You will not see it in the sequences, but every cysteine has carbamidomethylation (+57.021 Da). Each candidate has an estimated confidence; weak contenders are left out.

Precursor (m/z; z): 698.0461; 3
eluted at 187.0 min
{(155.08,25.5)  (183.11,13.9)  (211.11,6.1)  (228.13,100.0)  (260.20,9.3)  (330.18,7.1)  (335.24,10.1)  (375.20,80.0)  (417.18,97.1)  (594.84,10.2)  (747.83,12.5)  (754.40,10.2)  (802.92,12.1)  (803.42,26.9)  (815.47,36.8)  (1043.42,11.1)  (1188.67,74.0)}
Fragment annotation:
m/z 260.20: y(2) +LK
m/z 815.47: y(7)
m/z 1188.67: y(10) +PYI
m/z 594.84: y(10)++
m/z 754.40: y(13)++ +GFD
m/z 802.92: y(14)++ +P
m/z 228.13: b(2) +IN
m/z 375.20: b(3) +F
m/z 211.11: b(2)-NH3
m/z 155.08: int(PG)
m/z 417.18: int(PGFD)
Best hit: INFIPGFDPYIGNIRDLK
How sure: 0.90
Calculated mass: 2091.1153 Da | Error: +0.6 ppm | Bonds covered: 7 of 17 | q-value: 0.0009 | Neutral mass: 2091.116 Da | Stretches of unproven order: I1-N2, G6-D8, P9-I11, G12-D16, L17-K18

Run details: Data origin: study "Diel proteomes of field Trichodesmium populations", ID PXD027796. Sample conditions: organism: Trichodesmium; material: colonies of mixed morphology; setting: open ocean surface, subtropical Atlantic; extract: SDS protein extract, tryptic digest. The protein sample was treated with trypsin for digestion. Spectra were acquired on Q Exactive HF.